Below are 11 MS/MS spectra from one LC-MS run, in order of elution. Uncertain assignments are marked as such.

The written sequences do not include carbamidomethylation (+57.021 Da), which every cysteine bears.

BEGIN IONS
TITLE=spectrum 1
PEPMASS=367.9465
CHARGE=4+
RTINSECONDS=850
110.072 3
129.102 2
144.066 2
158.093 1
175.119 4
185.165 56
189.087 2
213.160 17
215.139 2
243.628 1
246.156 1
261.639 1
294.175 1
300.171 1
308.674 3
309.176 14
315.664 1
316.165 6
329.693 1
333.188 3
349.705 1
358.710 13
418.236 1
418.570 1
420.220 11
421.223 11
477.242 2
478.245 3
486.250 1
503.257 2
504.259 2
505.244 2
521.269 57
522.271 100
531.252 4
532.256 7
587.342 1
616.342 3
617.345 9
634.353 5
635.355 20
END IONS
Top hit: DTHKSEIAHRFK
Conf.: highly likely, 90%
Other possibilities: -
Calculated monoisotopic mass: 1467.7583 Da | Mass error: -0.9 ppm | Backbone bonds with an ion: 3 of 11 | Species: Bos taurus | Order not fixed by the main ion series: D1-T2, H3-I7, H9-K12
Fragment matches: {"imm H": 110.072, "y1-H2O+": 129.102, "a2+": 189.087, "y4++": 294.175, "y5++": 329.693, "y10+++": 418.236, "y10+++ isotope": 418.570, "y4+": 587.342}

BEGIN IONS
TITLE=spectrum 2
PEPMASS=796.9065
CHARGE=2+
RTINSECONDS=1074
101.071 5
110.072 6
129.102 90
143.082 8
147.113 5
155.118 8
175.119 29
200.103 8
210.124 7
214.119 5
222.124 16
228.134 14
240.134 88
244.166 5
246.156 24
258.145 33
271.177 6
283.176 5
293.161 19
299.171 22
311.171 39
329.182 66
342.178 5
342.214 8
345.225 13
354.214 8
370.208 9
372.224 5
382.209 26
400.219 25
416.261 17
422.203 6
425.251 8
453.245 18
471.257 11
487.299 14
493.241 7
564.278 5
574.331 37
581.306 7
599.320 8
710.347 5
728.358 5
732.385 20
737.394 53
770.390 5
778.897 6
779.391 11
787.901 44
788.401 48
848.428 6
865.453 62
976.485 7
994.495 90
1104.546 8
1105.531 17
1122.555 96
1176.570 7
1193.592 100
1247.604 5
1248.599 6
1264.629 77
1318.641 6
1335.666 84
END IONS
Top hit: EKAAAQEQYSAAVAR
Conf.: almost certain, 99%
Other possibilities: -
Calculated monoisotopic mass: 1591.7954 Da | Mass error: +1.9 ppm | Backbone bonds with an ion: 14 of 14 | Species: Bos taurus | Order not fixed by the main ion series: none
Fragment matches: {"imm Q": 101.071, "int AA": 143.082, "y1+": 175.119, "int AQ": 200.103, "int AAA": 214.119, "b2-H2O+": 240.134, "y2+": 246.156, "b2+": 258.145, "int KAA": 271.177, "b3-H2O+": 311.171, "b3+": 329.182, "int AAAQ": 342.178, "int KAAA": 342.214, "y3+": 345.225, "a4+": 372.224, "b4-H2O+": 382.209, "b4+": 400.219, "y4+": 416.261, "b5-H2O+": 453.245, "b5+": 471.257, "y5+": 487.299, "y6+": 574.331, "b6-H2O+": 581.306, "b6+": 599.320, "b7-H2O+": 710.347, "b7+": 728.358, "y14++": 732.385, "y7+": 737.394, "parent-H2O++": 787.901, "parent-H2O++ isotope": 788.401, "y8-NH3+": 848.428, "y8+": 865.453, "y9-H2O+": 976.485, "y9+": 994.495, "y10-H2O+": 1104.546, "y10-NH3+": 1105.531, "y10+": 1122.555, "y11-NH3+": 1176.570, "y11+": 1193.592, "y12-NH3+": 1247.604, "y12-NH3+ isotope": 1248.599, "y12+": 1264.629, "y13-NH3+": 1318.641, "y13+": 1335.666}

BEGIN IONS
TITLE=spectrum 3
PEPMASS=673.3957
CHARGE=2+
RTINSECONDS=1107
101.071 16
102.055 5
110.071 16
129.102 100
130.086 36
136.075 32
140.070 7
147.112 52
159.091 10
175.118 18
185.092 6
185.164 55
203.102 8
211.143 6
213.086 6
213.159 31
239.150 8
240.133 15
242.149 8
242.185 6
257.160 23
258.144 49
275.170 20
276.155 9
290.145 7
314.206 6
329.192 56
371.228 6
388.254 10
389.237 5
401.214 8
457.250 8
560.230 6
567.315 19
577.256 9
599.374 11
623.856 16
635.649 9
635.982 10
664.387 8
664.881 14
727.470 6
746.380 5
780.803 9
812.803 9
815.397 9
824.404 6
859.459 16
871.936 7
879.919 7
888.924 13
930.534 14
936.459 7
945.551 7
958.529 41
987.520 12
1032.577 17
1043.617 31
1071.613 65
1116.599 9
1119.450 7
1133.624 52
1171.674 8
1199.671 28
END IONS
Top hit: KESSAVLSRIQK
Conf.: about even, 60%
Other possibilities: -
Fragment matches: {"imm Q": 101.071, "imm E": 102.055, "y1-H2O+": 129.102, "y1-NH3+": 130.086, "y1+": 147.112, "b2-H2O+": 240.133, "y2-H2O+": 257.160, "b2+": 258.144, "y2+": 275.170, "y3-NH3+": 371.228, "y3+": 388.254, "parent-H2O++": 664.387, "parent-NH3++": 664.881, "a9+": 930.534, "b9+": 958.529, "a10+": 1043.617, "b10+": 1071.613, "a11+": 1171.674, "b11+": 1199.671}

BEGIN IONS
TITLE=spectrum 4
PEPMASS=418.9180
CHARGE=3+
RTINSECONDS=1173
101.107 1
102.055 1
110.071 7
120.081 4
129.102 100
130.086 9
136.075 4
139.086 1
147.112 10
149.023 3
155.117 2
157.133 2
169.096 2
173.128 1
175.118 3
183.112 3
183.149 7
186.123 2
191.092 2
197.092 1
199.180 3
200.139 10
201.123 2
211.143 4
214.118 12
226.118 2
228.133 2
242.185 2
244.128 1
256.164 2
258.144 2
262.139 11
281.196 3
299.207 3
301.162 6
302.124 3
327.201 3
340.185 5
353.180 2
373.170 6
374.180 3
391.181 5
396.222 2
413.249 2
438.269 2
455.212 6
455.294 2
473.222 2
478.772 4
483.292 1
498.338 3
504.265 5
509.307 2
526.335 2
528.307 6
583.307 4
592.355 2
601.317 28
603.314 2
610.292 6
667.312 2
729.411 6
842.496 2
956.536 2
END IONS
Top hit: AKVNIKPLEDK
Conf.: almost certain, 99%
Other possibilities: -
Calculated monoisotopic mass: 1253.7343 Da | Mass error: -1.7 ppm | Backbone bonds with an ion: 10 of 10 | Species: Mycobacterium tuberculosis | Order not fixed by the main ion series: none
Fragment matches: {"imm K": 101.107, "imm E": 102.055, "y1-H2O+": 129.102, "y1-NH3+": 130.086, "y1+": 147.112, "b2-NH3+": 183.112, "b2+": 200.139, "y2-H2O+": 244.128, "y2+": 262.139, "b3-H2O+": 281.196, "b3+": 299.207, "y5++": 301.162, "int VNI": 327.201, "int PLE": 340.185, "y3-H2O+": 373.170, "y3+": 391.181, "b4-NH3+": 396.222, "b4+": 413.249, "int PLED": 455.212, "int KVNI": 455.294, "y8++": 478.772, "a5+": 498.338, "y4+": 504.265, "b5-NH3+": 509.307, "b5+": 526.335, "y9++": 528.307, "y5-H2O+": 583.307, "y10++": 592.355, "y5+": 601.317, "y6+": 729.411, "y7+": 842.496, "y8+": 956.536}

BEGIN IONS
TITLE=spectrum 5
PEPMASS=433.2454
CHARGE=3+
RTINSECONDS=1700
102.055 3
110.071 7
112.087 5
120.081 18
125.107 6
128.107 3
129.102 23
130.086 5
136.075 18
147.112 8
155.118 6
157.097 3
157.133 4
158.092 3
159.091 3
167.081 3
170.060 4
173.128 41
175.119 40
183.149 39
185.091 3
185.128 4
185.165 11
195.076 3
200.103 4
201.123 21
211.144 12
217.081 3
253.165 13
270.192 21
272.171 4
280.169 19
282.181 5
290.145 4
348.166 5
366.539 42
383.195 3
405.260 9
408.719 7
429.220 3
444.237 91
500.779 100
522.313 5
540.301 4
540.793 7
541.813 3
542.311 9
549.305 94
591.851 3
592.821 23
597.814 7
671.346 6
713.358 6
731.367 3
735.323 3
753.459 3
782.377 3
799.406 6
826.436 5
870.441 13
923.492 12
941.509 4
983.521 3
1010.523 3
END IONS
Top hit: LSPLAQELRDR
Conf.: almost certain, 99%
Other possibilities: -
Calculated monoisotopic mass: 1296.7150 Da | Mass error: -0.5 ppm | Backbone bonds with an ion: 8 of 10 | Species: Bos taurus | Order not fixed by the main ion series: Q6-E7, L8-R9
Fragment matches: {"imm E": 102.055, "imm R-NH3": 112.087, "int SP-CO": 157.097, "int LA-CO": 157.133, "y1-NH3+": 158.092, "int SP-H2O": 167.081, "a2+": 173.128, "y1+": 175.119, "int PL-CO": 183.149, "int SP": 185.091, "int LA": 185.128, "int AQ": 200.103, "b2+": 201.123, "int PL": 211.144, "int LR": 270.192, "y4++": 280.169, "int PLA": 282.181, "y2+": 290.145, "y9+++": 366.539, "y6++": 408.719, "y3-NH3+": 429.220, "y7++": 444.237, "y8++": 500.779, "y9-H2O++": 540.301, "y9-NH3++": 540.793, "y9++": 549.305, "y10++": 592.821, "y5-NH3+": 671.346, "y6-NH3+": 799.406, "y7-NH3+": 870.441, "y8-NH3+": 983.521}

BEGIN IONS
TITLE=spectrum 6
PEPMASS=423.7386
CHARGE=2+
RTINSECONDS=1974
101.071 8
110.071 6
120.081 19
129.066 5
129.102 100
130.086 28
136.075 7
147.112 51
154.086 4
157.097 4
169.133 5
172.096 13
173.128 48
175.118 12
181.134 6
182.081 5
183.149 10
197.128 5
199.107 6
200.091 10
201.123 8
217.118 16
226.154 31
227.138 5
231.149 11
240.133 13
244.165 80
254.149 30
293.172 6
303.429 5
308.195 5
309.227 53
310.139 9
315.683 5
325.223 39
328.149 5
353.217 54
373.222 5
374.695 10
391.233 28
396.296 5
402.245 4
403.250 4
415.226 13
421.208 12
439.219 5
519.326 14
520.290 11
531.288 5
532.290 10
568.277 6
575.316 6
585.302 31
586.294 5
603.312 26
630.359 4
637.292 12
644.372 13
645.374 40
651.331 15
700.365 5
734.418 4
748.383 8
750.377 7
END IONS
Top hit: KPETFPK
Conf.: highly likely, 90%
Other possibilities: -
Calculated monoisotopic mass: 845.4647 Da | Mass error: -2.4 ppm | Backbone bonds with an ion: 4 of 6 | Species: Homo sapiens | Order not fixed by the main ion series: K1-P2, E3-T4
Fragment matches: {"imm F": 120.081, "y1-H2O+": 129.102, "y1-NH3+": 130.086, "y1+": 147.112, "b2+": 226.154, "y2-NH3+": 227.138, "y2+": 244.165, "int PET-H2O": 310.139, "int PET": 328.149, "y3-H2O+": 373.222, "y3+": 391.233, "parent-NH3++": 415.226, "b4-NH3+": 439.219, "a5+": 575.316, "b5-H2O+": 585.302, "b5+": 603.312, "b6+": 700.365}

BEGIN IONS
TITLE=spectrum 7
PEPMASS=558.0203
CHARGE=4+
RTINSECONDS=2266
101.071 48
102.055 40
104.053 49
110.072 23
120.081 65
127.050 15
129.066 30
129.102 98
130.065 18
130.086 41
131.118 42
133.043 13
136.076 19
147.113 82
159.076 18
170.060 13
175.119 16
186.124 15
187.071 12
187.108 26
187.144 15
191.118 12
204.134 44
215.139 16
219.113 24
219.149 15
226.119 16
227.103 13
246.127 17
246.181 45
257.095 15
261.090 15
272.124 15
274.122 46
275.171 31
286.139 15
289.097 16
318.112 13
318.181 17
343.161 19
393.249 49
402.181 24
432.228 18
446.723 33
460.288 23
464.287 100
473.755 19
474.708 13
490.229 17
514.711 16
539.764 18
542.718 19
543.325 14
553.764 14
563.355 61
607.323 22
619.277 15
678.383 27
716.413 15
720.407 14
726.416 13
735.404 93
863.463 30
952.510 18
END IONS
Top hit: TEVEAGASGYSVTGGGDQGIFVK
Conf.: about even, 60%
Other possibilities: -
Fragment matches: {"imm Q": 101.071, "imm E": 102.055, "imm F": 120.081, "y1-H2O+": 129.102, "y1-NH3+": 130.086, "imm Y": 136.076, "y1+": 147.113, "y2+": 246.181, "int GIF": 318.181, "y3+": 393.249, "parent-NH3++++": 553.764, "y5+": 563.355, "y8+": 863.463}

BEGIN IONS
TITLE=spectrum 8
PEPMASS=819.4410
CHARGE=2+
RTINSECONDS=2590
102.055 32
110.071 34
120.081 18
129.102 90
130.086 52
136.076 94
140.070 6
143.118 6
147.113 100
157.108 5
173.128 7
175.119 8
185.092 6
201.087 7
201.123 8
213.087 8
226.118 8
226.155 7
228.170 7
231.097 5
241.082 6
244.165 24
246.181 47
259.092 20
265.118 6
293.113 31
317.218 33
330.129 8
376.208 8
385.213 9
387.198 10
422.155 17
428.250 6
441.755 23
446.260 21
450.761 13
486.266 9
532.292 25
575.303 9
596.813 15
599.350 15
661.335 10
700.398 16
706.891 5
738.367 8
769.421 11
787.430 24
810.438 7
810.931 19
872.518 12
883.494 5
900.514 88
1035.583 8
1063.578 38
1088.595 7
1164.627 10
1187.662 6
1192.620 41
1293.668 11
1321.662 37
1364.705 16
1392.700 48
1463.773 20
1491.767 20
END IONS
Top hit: RTEVLTSLYEEAVK
Conf.: almost certain, 99%
Other possibilities: -
Calculated monoisotopic mass: 1636.8672 Da | Mass error: +0.1 ppm | Backbone bonds with an ion: 11 of 13 | Species: Bos taurus | Order not fixed by the main ion series: R1-E3
Fragment matches: {"imm E": 102.055, "y1-H2O+": 129.102, "y1-NH3+": 130.086, "imm Y": 136.076, "y1+": 147.113, "int SL-CO": 173.128, "int EA": 201.087, "int SL": 201.123, "int TE-H2O": 213.087, "y2-H2O+": 228.170, "int TE": 231.097, "int EE-H2O": 241.082, "y2+": 246.181, "int EE": 259.092, "int YE-CO": 265.118, "int YE": 293.113, "y3+": 317.218, "int EEA": 330.129, "b7-H2O++": 385.213, "b3+": 387.198, "int YEE": 422.155, "y4-H2O+": 428.250, "b8-H2O++": 441.755, "y4+": 446.260, "b8++": 450.761, "b4+": 486.266, "b9++": 532.292, "y5+": 575.303, "b10++": 596.813, "b5+": 599.350, "b11++": 661.335, "b6+": 700.398, "y6+": 738.367, "b7-H2O+": 769.421, "b7+": 787.430, "parent-H2O++": 810.438, "parent-NH3++": 810.931, "a8+": 872.518, "b8-NH3+": 883.494, "b8+": 900.514, "a9+": 1035.583, "b9+": 1063.578, "a10+": 1164.627, "b10+": 1192.620, "a11+": 1293.668, "b11+": 1321.662, "a12+": 1364.705, "b12+": 1392.700, "y13-H2O+": 1463.773, "b13+": 1491.767}

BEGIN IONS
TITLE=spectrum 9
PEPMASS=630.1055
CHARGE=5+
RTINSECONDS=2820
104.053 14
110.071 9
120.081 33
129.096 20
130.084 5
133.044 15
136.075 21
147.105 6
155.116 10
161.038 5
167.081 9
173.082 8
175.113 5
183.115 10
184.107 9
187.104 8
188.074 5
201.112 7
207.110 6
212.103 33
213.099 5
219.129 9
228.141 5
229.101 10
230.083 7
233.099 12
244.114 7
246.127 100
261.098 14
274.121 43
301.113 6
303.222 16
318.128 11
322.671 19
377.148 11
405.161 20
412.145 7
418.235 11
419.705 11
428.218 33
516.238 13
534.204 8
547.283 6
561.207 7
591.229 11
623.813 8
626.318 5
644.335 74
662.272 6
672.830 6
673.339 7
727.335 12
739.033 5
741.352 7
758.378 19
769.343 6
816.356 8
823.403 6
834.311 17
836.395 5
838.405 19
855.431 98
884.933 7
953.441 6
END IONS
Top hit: CLMEGAGDVAFVKHSTVFDNLPNPEDRK
Conf.: highly likely, 90%
Other possibilities: -
Calculated monoisotopic mass: 3145.4961 Da | Mass error: -1.6 ppm | Backbone bonds with an ion: 11 of 27 | Species: Bos taurus | Order not fixed by the main ion series: C1-L2, A6-D8, V9-K13, H14-V17, F18-L21, E25-K28
Fragment matches: {"imm M": 104.053, "imm H": 110.071, "imm F": 120.081, "y1-NH3+": 130.084, "a1+": 133.044, "int PN-CO": 184.107, "y3-NH3++": 201.112, "int PN": 212.103, "a2+": 246.127, "b2+": 274.121, "int GAGD": 301.113, "y5++": 322.671, "b3+": 405.161, "y7-NH3++": 419.705, "y7++": 428.218, "b4+": 534.204, "y4+": 547.283, "b5+": 591.229, "y5+": 644.335, "y11++": 672.830, "y6-NH3+": 741.352, "y6+": 758.378, "b8+": 834.311, "y7-NH3+": 838.405, "y7+": 855.431, "y15++": 884.933}

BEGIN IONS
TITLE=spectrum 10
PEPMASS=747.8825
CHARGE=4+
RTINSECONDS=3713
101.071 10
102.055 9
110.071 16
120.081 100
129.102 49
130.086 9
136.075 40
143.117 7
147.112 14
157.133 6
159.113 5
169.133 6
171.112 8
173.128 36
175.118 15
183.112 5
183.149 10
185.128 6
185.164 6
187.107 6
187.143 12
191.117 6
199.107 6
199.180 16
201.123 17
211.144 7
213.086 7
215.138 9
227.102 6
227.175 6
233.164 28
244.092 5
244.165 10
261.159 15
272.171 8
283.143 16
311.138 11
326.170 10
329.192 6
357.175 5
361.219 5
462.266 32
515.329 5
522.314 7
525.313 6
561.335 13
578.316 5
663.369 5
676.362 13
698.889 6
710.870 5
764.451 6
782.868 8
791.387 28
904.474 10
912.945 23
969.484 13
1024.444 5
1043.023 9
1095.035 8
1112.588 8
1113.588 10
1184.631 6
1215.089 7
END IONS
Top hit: FLLDQAITSAGRHPDSDIFLDDVTVSR
Conf.: highly likely, 90%
Other possibilities: -
Calculated monoisotopic mass: 2987.4989 Da | Mass error: +0.7 ppm | Backbone bonds with an ion: 10 of 26 | Species: Mycobacterium tuberculosis | Order not fixed by the main ion series: F1-L2, L3-D17, V25-S26
Fragment matches: {"imm Q": 101.071, "imm H": 110.071, "imm F": 120.081, "int AI-CO": 157.133, "int VS-CO": 159.113, "int VT-CO": 173.128, "y1+": 175.118, "int VT-H2O": 183.112, "int AI": 185.128, "int VS": 187.107, "int IT-CO": 187.143, "int LL-CO": 199.180, "int VT": 201.123, "int PD": 213.086, "int IT": 215.138, "int LL": 227.175, "a2+": 233.164, "int DQ": 244.092, "b2+": 261.159, "int LDQ": 357.175, "y3+": 361.219, "y4+": 462.266, "y5+": 561.335, "y6+": 676.362, "y7+": 791.387, "y8+": 904.474, "b17++": 912.945, "b18++": 969.484, "b19++": 1043.023}

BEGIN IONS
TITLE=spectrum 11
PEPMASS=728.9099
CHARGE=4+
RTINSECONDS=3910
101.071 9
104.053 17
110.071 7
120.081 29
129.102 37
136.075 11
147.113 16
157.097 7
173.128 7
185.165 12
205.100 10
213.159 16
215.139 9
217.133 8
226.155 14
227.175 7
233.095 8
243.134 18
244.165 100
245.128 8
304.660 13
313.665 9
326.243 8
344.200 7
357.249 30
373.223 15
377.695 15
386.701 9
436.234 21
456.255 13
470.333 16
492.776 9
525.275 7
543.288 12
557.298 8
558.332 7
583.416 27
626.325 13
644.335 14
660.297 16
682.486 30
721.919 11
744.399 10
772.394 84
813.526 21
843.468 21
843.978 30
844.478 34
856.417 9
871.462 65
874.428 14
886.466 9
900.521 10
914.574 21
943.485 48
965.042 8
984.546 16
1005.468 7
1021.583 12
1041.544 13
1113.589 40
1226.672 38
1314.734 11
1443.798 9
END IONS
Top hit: RVAESTQVLELPFKGDDITMVLILPK
Conf.: almost certain, 99%
Other possibilities: -
Calculated monoisotopic mass: 2911.6093 Da | Mass error: +0.4 ppm | Backbone bonds with an ion: 19 of 25 | Species: Bos taurus | Order not fixed by the main ion series: R1-E4, P12-F13, G15-D17
Fragment matches: {"imm Q": 101.071, "imm M": 104.053, "b2-NH3++": 120.081, "y1-H2O+": 129.102, "y1+": 147.113, "int VL-CO": 185.165, "int TM-CO": 205.100, "int VL": 213.159, "int IT": 215.139, "int PF-CO": 217.133, "y2-H2O+": 226.155, "int LI": 227.175, "int TM": 233.095, "int LE": 243.134, "y2+": 244.165, "int PF": 245.128, "b6-H2O++": 313.665, "int VLI": 326.243, "int MVL": 344.200, "y3+": 357.249, "int PFK": 373.223, "b7-H2O++": 377.695, "b7++": 386.701, "b8++": 436.234, "b4+": 456.255, "y4+": 470.333, "b9++": 492.776, "b5-H2O+": 525.275, "b5+": 543.288, "b10++": 557.298, "y5+": 583.416, "b6-H2O+": 626.325, "b6+": 644.335, "int PFKGDD": 660.297, "y6+": 682.486, "y13++": 721.919, "a7+": 744.399, "b7+": 772.394, "y7+": 813.526, "a8+": 843.468, "y15++": 843.978, "y15++ isotope": 844.478, "b8+": 871.462, "y16++": 900.521, "y8+": 914.574, "b17++": 943.485, "y17++": 965.042, "b9+": 984.546, "y18++": 1021.583, "b19-H2O++": 1041.544, "b10+": 1113.589, "b11+": 1226.672, "y12+": 1314.734}

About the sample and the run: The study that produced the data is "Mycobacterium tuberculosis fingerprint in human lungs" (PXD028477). The study's record names Homo sapiens and Mycobacterium tuberculosis H37Rv. Sample conditions: material: exhaled breath condensate; extract: total protein, trypsin digest. The proteins were cleaved with trypsin. Measured on Q Exactive HF-X.